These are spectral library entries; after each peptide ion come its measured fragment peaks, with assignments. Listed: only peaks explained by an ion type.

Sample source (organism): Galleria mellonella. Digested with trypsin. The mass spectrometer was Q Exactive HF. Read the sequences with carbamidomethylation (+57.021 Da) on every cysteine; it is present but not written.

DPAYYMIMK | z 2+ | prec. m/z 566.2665
213.088   1.000 (b2)
278.154   0.855 (y2)
284.125   0.850 (b3)
919.444   0.715 (y7)
685.344   0.660 (y5)
398.172   0.658 (int. AYY)
848.406   0.657 (y6)
458.175   0.565 (int. YYM)
522.279   0.475 (y4)
391.238   0.420 (y3)
408.196   0.333 (int. YMI)
529.214   0.314 (int. AYYM)
266.114   0.281 (b3-H2O)
332.162   0.187 (int. PAY)
508.752   0.154 (y8++)
626.266   0.114 (int. PAYYM)
571.259   0.110 (int. YYMI)
610.254   0.108 (b5)
447.187   0.106 (b4)
260.143   0.099 (y2-H2O)
419.193   0.080 (a4)
495.225   0.079 (int. PAYY)
Estimated probability: 99%

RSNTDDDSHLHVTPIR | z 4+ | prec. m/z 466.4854
385.256   1.000 (y3)
358.183   0.711 (b3)
486.305   0.576 (y4)
530.308   0.380 (y9++)
585.373   0.359 (y5)
835.521   0.317 (y7)
639.776   0.261 (b11++)
1141.489   0.254 (b10)
514.709   0.252 (b9++)
574.258   0.248 (b5)
645.333   0.244 (y11++)
244.141   0.208 (b2)
Estimated probability: 99%

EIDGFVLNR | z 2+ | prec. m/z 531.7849
820.432   1.000 (y7)
215.140   0.799 (a2)
501.315   0.770 (y4)
705.405   0.682 (y6)
402.247   0.592 (y3)
225.124   0.242 (b2-H2O)
397.173   0.225 (b4-H2O)
648.384   0.222 (y5)
340.150   0.168 (b3-H2O)
289.162   0.166 (y2)
320.125   0.150 (int. DGF)
272.136   0.148 (y2-NH3)
385.219   0.090 (y3-NH3)
802.425   0.075 (y7-H2O)
228.134   0.057 (int. LN)
201.124   0.057 (int. ID-CO)
243.135   0.056 (b2)
229.119   0.053 (int. ID)
213.161   0.049 (int. VL)
419.194   0.048 (int. DGFV)
304.164   0.046 (int. GFV)
219.150   0.044 (int. FV-CO)
484.289   0.037 (y4-NH3)
544.240   0.028 (b5-H2O)
286.141   0.025 (int. IDG)
631.355   0.023 (y5-NH3)
247.145   0.022 (int. FV)
Estimated probability: 99%

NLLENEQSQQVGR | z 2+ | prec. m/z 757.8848
200.140   1.000 (a2)
1174.546   0.591 (y10)
228.135   0.563 (b2)
802.418   0.456 (y7)
341.219   0.445 (b3)
1045.503   0.442 (y9)
232.141   0.428 (y2)
931.456   0.428 (y8)
674.360   0.397 (y6)
1287.628   0.307 (y11)
587.328   0.179 (y5)
331.210   0.178 (y3)
459.267   0.170 (y4)
1156.538   0.157 (y10-H2O)
785.394   0.108 (y7-NH3)
243.134   0.105 (int. LE)
1028.479   0.096 (y9-NH3)
470.258   0.087 (b4)
215.140   0.067 (int. LE-CO)
913.460   0.066 (y8-H2O)
324.194   0.066 (b3-NH3)
323.211   0.053 (b3-H2O)
357.178   0.043 (int. LEN)
Estimated probability: 99%

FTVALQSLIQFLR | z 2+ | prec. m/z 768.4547
1004.592   1.000 (y8)
876.530   0.838 (y7)
1117.674   0.801 (y9)
1188.711   0.747 (y10)
330.182   0.585 (b3-H2O)
563.332   0.399 (y4)
676.410   0.381 (y5)
231.114   0.373 (b2-H2O)
221.129   0.307 (a2)
789.500   0.266 (y6)
1100.654   0.248 (y9-NH3)
249.125   0.216 (b2)
348.193   0.184 (b3)
Estimated probability: 99%

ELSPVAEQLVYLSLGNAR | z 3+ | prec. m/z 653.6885
617.338   1.000 (y6)
893.484   0.798 (y8)
730.425   0.704 (y7)
417.222   0.636 (y4)
530.305   0.371 (y5)
992.562   0.196 (y9)
215.140   0.166 (a2)
597.326   0.142 (b6)
243.136   0.131 (b2)
708.359   0.128 (b7-H2O)
242.151   0.116 (int. QL)
246.157   0.107 (y2)
312.157   0.104 (b3-H2O)
397.209   0.091 (int. PVAE)
525.268   0.090 (int. PVAEQ)
201.124   0.088 (int. LS)
400.195   0.073 (y4-NH3)
Estimated probability: 90%